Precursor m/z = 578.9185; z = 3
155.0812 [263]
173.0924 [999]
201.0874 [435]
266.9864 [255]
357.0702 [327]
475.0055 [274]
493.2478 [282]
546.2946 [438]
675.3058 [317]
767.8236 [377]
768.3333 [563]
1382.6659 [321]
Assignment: AEGEDEEGKEDGREGK (tentative)
Labelled peaks: {"173.0924": "a2", "201.0874": "b2", "546.2946": "y5", "767.8236": "y14^2"}

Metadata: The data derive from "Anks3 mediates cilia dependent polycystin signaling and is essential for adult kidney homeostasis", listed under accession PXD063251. The biological source of the sample is Mus musculus. Experimental condition: strain: Pkd1 flox/flox; Pax8rtTA; TetOCre; material: primary kidney cell culture; extract: anti-Anks3 immunoprecipitate, 75 kDa gel band. Proteolytic enzyme: trypsin. Instrument: Q Exactive Plus.